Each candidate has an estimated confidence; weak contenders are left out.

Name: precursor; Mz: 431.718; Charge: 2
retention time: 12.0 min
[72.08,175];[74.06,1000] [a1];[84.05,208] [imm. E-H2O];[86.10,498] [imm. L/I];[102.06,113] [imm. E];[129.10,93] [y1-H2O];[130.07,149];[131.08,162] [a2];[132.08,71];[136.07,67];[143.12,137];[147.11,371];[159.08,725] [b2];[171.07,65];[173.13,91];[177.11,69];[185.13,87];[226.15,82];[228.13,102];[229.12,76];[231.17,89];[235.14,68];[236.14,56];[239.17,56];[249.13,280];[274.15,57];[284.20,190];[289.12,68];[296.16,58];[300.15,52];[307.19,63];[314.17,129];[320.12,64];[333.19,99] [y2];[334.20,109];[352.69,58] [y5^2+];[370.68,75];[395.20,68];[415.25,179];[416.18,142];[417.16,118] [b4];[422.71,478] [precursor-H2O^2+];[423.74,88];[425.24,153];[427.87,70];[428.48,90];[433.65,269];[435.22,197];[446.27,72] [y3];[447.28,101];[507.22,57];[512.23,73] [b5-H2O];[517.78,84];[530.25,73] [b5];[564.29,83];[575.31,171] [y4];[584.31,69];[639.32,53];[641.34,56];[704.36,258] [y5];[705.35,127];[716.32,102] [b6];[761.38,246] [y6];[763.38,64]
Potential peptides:
- TGEELWK - very high
Modifications: none
Chemical formula: C39H59N9O13
Intensity explained: 48%
Cleavages seen: 6 of 6
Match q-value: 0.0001
Neutral mass: 861.421 Da

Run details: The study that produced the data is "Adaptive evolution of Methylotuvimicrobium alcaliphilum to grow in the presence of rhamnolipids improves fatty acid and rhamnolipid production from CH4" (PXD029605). Organism: Methylotuvimicrobium alcaliphilum 20Z. The protein sample was treated with trypsin for digestion. Run on 6550 iFunnel Q-TOF LC/MS.